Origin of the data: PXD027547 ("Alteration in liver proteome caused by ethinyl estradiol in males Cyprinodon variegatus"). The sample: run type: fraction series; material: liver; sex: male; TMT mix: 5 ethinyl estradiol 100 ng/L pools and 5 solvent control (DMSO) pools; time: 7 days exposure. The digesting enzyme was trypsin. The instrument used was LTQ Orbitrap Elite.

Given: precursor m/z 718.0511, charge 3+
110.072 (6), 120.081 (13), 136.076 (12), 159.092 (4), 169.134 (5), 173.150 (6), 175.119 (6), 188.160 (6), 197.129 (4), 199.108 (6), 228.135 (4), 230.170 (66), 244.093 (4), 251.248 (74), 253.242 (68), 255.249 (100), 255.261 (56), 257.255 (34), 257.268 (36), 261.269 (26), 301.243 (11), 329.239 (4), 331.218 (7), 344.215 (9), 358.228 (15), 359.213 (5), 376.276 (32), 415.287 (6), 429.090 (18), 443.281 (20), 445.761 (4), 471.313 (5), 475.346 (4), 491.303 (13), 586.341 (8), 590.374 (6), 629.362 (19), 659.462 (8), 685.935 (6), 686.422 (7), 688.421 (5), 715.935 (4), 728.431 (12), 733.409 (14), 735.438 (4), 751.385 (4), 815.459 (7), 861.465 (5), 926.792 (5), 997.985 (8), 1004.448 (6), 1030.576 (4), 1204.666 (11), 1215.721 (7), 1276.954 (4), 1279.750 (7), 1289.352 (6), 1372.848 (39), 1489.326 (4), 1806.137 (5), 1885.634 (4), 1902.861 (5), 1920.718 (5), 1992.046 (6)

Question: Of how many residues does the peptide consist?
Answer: Peptide length = 15 residues.

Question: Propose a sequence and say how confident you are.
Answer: [+229.1629]-NVWVSYSSSPEPVDK[+229.1629] [99%]

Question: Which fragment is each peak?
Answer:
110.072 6 unassigned
120.081 13 unassigned
136.076 12 immonium Y
159.092 4 immonium W
169.134 5 unassigned
173.150 6 unassigned
175.119 6 unassigned
188.160 6 unassigned
197.129 4 unassigned
199.108 6 unassigned
228.135 4 unassigned
230.170 66 whole tag
244.093 4 unassigned
251.248 74 unassigned
253.242 68 unassigned
255.249 100 unassigned
255.261 56 unassigned
257.255 34 unassigned
257.268 36 unassigned
261.269 26 unassigned
301.243 11 unassigned
329.239 4 unassigned
331.218 7 unassigned
344.215 9 b_1
358.228 15 unassigned
359.213 5 unassigned
376.276 32 y_1
415.287 6 a_2
429.090 18 unassigned
443.281 20 b_2
445.761 4 unassigned
471.313 5 unassigned
475.346 4 unassigned
491.303 13 y_2
586.341 8 unassigned
590.374 6 y_3
629.362 19 b_3
659.462 8 unassigned
685.935 6 unassigned
686.422 7 unassigned
688.421 5 unassigned
715.935 4 unassigned
728.431 12 b_4
733.409 14 unassigned
735.438 4 unassigned
751.385 4 unassigned
815.459 7 b_5
861.465 5 unassigned
926.792 5 unassigned
997.985 8 unassigned
1004.448 6 unassigned
1030.576 4 unassigned
1204.666 11 unassigned
1215.721 7 unassigned
1276.954 4 unassigned
1279.750 7 unassigned
1289.352 6 unassigned
1372.848 39 unassigned
1489.326 4 unassigned
1806.137 5 unassigned
1885.634 4 unassigned
1902.861 5 unassigned
1920.718 5 unassigned
1992.046 6 unassigned

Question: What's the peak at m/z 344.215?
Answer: It is b_1 at m/z 344.215: the first residue (N), charge 1+.